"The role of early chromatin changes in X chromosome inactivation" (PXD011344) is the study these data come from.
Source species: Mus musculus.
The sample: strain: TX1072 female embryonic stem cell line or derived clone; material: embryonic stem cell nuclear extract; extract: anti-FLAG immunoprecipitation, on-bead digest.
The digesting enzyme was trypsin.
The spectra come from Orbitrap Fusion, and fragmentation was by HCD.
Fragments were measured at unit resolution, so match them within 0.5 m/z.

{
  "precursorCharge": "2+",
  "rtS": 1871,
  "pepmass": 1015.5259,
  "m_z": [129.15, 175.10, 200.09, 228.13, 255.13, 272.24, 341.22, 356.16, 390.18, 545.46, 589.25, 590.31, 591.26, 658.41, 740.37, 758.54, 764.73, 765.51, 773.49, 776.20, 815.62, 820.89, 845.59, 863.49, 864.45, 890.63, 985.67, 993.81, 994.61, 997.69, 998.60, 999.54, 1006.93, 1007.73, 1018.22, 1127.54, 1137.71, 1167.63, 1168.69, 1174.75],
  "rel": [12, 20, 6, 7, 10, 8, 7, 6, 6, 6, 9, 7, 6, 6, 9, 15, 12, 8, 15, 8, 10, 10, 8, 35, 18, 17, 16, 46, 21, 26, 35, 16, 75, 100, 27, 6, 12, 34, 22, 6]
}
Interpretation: RVLIQANQEDNFGTATPR (confidence 0.60); or anything else (confidence 0.40)
Precursor neutral mass: 2029.037 Da
Marked peaks: 1006.93: precursor-H2O++, 863.49: y8+, 1167.63: b10+, 1168.69: b10+ 13C, 175.10: y1+, 864.45: y8+ 13C, 129.15: a1+, 255.13: y2-NH3+, 845.59: y8-H2O+, 272.24: y2+, 341.22: a3+, 228.13: a2+, 356.16: y3-NH3+, 545.46: y5+